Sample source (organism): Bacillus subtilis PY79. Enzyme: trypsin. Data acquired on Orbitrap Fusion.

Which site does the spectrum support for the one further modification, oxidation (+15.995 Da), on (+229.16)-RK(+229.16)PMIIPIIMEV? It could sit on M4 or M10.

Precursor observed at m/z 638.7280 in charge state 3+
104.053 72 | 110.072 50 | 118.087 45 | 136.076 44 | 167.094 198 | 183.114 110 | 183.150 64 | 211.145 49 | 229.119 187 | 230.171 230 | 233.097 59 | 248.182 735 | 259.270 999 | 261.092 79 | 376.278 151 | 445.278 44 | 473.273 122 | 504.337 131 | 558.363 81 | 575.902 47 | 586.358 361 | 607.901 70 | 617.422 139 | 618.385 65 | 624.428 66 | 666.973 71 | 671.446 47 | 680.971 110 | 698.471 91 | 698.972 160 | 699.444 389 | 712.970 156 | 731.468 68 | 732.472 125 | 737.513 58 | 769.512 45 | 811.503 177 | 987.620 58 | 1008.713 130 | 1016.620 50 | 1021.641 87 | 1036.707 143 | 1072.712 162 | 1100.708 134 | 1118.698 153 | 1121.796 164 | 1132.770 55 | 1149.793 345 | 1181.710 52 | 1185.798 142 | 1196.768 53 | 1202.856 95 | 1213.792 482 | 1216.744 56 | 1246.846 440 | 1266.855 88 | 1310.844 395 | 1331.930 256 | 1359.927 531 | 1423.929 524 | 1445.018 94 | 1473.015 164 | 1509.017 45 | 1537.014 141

Supporting ion data: b6 at 1213.792, b7 at 1310.844 and b8 at 1423.929. Fit: M4, not M10. The modification resides on M4; written in full, (+229.16)-RK(+229.16)PM(+15.99)IIPIIMEV.

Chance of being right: 98%
Peak labels: b8-CH4SO (1359.927); b8 (1423.929); b6 (1213.792); b7-CH4SO (1246.846); b7 (1310.844); b6-CH4SO (1149.793); tag ion (230.171); y2-H2O (229.119); b9-CH4SO (1473.015); a5 (1072.712); b5-CH4SO (1036.707); a6 (1185.798); b9 (1537.014); b5 (1100.708); imm. M (104.053); b4 (987.620); b6-NH3 (1196.768); a9 (1509.017); y1 (118.087)